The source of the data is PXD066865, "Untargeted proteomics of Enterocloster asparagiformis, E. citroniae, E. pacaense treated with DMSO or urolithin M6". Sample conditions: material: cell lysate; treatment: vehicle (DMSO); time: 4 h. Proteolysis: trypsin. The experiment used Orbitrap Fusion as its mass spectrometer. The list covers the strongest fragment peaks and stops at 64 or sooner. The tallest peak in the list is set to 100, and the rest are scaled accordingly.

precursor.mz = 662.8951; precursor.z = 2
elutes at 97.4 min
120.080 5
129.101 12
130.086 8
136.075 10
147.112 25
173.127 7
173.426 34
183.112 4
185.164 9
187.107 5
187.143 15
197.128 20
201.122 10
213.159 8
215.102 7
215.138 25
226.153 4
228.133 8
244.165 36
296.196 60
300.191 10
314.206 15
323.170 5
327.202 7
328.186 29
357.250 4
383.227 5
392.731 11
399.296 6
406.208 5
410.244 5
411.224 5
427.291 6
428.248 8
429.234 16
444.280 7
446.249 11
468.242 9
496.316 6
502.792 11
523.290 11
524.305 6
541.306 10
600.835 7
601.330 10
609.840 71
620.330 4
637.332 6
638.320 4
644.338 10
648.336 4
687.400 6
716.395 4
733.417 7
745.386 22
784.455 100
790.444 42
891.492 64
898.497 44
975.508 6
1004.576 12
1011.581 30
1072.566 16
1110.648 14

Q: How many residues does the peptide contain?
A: 13 amino acid residues.

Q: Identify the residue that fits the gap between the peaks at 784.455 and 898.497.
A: Gap of 114.042 observed, consistent with residue mass 114.043 for asparagine (N).

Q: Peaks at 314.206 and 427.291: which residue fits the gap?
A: Between the peaks lies a gap of 113.085, matching leucine or isoleucine (L/I), for which the residue mass is 113.084.

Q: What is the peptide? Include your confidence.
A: ITVLNPGSVSIPK (0.99)

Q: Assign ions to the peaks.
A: 784.455 [y8], 296.196 [b3-H2O], 898.497 [y9], 244.165 [y2], 1011.581 [y10], 147.112 [y1], 215.138 [b2], 197.128 [b2-H2O], 187.143 [a2], 314.206 [b3], 1110.648 [y11], 129.101 [y1-H2O], 392.731 [y8 2+], 201.122 [int(TV)], 300.191 [int(VSI)], 185.164 [int(VL-CO)], 228.133 [int(LN)], 213.159 [int(VL)], 428.248 [int(TVLN)], 130.086 [y1-NH3], 173.127 [int(TV-CO)], 444.280 [y4], 327.202 [int(VLN)], 687.400 [y7], 524.305 [b5-NH3], 399.296 [a4], 427.291 [b4], 187.107 [int(SV)], 226.153 [y2-H2O], 183.112 [int(TV-H2O)], 357.250 [y3]

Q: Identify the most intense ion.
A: The signal at m/z 784.455 corresponds to y8, namely the last 8 residues (PGSVSIPK), charge 1+.

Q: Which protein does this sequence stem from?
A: Phosphoesterase (GPL26_10575, A0AA41K6D1, Enterocloster citroniae), residues 143 to 155 (other genes whose proteins hold it: 2).